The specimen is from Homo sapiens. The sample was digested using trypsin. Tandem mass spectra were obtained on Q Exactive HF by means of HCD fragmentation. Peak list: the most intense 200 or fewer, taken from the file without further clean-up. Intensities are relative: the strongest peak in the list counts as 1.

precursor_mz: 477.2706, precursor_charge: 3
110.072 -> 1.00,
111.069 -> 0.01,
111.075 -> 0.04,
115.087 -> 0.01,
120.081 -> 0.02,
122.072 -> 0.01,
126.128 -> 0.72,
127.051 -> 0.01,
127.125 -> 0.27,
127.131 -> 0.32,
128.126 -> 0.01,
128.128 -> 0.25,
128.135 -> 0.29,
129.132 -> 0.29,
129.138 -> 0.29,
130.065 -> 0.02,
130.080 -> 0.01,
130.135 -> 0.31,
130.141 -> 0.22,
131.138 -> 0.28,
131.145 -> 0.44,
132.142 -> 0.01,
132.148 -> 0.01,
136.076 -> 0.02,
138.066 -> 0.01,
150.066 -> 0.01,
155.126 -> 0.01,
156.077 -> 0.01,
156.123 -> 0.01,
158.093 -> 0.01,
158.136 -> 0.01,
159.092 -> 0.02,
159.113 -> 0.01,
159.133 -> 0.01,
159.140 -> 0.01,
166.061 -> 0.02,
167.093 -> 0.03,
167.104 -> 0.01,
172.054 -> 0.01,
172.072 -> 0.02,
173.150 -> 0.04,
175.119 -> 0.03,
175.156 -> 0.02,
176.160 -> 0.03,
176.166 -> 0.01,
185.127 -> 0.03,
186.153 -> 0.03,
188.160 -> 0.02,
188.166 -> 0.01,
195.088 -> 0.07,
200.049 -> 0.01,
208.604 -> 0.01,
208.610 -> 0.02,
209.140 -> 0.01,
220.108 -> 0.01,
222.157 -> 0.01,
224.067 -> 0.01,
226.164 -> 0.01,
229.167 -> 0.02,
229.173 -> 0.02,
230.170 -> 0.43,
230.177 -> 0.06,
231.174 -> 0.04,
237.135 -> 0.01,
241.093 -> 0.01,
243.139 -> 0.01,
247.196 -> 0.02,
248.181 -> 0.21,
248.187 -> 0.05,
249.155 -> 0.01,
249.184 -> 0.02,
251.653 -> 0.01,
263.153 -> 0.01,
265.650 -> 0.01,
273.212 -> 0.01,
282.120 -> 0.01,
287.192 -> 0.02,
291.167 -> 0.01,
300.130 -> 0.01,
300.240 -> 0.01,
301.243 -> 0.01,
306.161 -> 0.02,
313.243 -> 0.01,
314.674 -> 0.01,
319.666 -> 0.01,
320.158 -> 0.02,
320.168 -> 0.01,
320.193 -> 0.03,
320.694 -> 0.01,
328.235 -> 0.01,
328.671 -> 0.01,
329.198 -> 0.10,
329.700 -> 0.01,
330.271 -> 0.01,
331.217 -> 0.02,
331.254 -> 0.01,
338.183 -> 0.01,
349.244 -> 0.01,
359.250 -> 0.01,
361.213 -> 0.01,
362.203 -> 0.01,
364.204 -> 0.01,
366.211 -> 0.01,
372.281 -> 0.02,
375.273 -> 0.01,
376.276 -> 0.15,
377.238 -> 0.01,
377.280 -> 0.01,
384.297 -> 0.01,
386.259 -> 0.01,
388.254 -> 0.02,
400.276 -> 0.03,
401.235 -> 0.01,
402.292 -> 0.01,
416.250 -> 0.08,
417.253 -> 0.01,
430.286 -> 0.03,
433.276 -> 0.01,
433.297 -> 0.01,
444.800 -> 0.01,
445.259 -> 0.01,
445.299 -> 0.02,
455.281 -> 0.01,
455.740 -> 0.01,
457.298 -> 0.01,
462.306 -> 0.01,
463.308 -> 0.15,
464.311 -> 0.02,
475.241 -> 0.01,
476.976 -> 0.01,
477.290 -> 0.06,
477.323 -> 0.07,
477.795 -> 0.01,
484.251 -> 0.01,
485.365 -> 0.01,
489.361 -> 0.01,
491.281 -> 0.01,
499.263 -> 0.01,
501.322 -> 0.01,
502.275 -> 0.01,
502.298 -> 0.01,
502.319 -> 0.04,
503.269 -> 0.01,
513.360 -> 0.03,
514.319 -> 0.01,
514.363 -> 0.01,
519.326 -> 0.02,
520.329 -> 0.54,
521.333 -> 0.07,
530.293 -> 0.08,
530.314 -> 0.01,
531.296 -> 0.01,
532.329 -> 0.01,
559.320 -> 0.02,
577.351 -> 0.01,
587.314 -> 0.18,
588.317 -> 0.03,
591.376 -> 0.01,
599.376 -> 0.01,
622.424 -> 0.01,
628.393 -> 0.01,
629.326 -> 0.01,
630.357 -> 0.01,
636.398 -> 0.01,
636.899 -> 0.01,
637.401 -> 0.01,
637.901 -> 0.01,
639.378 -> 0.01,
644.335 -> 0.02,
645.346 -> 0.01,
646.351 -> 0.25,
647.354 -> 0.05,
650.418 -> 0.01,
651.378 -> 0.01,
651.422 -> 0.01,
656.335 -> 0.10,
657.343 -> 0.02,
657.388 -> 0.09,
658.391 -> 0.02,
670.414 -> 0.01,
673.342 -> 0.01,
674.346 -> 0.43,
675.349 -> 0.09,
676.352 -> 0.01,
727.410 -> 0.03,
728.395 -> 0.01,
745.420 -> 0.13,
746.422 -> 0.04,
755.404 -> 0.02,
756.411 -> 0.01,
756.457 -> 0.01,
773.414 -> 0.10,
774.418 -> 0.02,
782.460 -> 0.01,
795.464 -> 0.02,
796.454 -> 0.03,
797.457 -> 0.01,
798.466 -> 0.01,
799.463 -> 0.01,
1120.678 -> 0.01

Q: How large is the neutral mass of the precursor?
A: Mass (neutral) 1428.790 Da, computed as (m/z − 1.00728) × 3.

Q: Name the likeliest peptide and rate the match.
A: (tmt)-WNGSVHGSK(tmt) (confidence 99%)

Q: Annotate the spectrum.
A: 110.072 (immonium H) | 126.128 (reporter) | 520.329 (y3) | 131.145 (reporter) | 674.346 (b4) | 230.170 (cleaved tag) | 127.131 (reporter) | 130.135 (reporter) | 128.135 (reporter) | 129.132 (reporter) | 129.138 (reporter) | 131.138 (reporter) | 127.125 (reporter) | 128.128 (reporter) | 646.351 (a4) | 130.141 (reporter) | 587.314 (b3) | 463.308 (y2) | 376.276 (y1) | 745.420 (a5) | 773.414 (b5) | 656.335 (b4-H2O) | 329.198 (y4^2+) | 675.349 (b4 M+1) | 657.388 (y4) | 416.250 (b1) | 530.293 (b2) | 521.333 (y3 M+1) | 195.088 (internal HG) | 647.354 (a4 M+1) | 111.075 (immonium H M+1) | 502.319 (y3-H2O) | 231.174 (cleaved tag M+1) | 746.422 (a5 M+1) | 320.193 (y4-H2O^2+) | 588.317 (b3 M+1) | 167.093 (internal HG-CO) | 172.072 (internal NG) | 445.299 (y2-H2O) | 755.404 (b5-H2O) | 774.418 (b5 M+1) | 464.311 (y2 M+1) | 388.254 (a1) | 559.320 (a3) | 657.343 (b4-H2O M+1) | 159.092 (immonium W) | 658.391 (y4 M+1) | 377.280 (y1 M+1) | 329.700 (y4^2+ M+1) | 237.135 (internal VH) | 502.298 (a2) | 132.148 (reporter M+1) | 531.296 (b2 M+1) | 132.142 (reporter M+1) | 475.241 (b7-H2O^2+) | 282.120 (internal HGS) | 484.251 (b7^2+) | 639.378 (y4-H2O) | 209.140 (internal VH-CO) | 455.740 (b6^2+) | 756.457 (y5) | 499.263 (y8-NH3^2+) | 320.694 (y4-H2O^2+ M+1) | 676.352 (b4 M+2) | 359.250 (y1-NH3) | 756.411 (b5-H2O M+1) | 128.126 (reporter) | 417.253 (b1 M+1)

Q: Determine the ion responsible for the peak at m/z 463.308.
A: The identity of the m/z 463.308 peak is y2: the last 2 residues (SK), charge 1+.